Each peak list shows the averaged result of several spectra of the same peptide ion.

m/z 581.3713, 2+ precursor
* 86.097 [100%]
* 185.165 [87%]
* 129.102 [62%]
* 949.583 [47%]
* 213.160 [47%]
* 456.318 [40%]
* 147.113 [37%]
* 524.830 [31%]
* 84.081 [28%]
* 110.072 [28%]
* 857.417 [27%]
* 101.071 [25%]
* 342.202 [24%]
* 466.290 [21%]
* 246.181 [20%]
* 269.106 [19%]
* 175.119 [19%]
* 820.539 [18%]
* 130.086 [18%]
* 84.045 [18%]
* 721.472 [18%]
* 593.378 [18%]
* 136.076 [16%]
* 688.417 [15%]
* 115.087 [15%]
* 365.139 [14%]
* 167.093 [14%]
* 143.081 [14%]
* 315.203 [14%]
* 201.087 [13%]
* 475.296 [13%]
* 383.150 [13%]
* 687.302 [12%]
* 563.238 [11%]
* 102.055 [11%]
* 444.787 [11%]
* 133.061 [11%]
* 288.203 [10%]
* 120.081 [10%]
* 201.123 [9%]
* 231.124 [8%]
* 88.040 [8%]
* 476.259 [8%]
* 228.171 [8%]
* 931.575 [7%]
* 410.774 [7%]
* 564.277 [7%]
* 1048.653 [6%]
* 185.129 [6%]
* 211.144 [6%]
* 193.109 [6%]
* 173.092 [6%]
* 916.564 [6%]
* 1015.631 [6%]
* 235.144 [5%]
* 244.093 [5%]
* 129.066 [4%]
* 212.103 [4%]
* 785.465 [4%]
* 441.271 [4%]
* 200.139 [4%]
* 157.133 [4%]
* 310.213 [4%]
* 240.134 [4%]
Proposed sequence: IVEVKHPLVK
Chance of being right: 99%
Modifications: none
Calculated mass: 1160.7281 Da
Intensity explained: 68%
Bond coverage: 8 of 9
From protein: Uracil phosphoribosyltransferase (upp, P0A8F0)
Protein's organism: Escherichia coli
Stretches of unproven order: P7-L8
Fragment ions: immonium L/I at 86.097 | a2 at 185.165 | y1-H2O at 129.102 | y8 at 949.583 | b2 at 213.160 | y4 at 456.318 | y1 at 147.113 | y9++ at 524.830 | immonium K-NH3 at 84.081 | immonium H at 110.072 | b3 at 342.202 | y8-H2O++ at 466.290 | y2 at 246.181 | y7 at 820.539 | y1-NH3 at 130.086 | immonium E-H2O at 84.045 | y6 at 721.472 | y5 at 593.378 | b6-H2O at 688.417 | y8++ at 475.296 | immonium E at 102.055 | y2-H2O at 228.171 | y8-H2O at 931.575 | y7++ at 410.774 | y9 at 1048.653 | int(PL) at 211.144 | b8 at 916.564 | b9 at 1015.631 | b7-H2O at 785.465 | b4 at 441.271 | int(PLV) at 310.213

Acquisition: Derived from Escherichia coli. Fragmentation was carried out by HCD.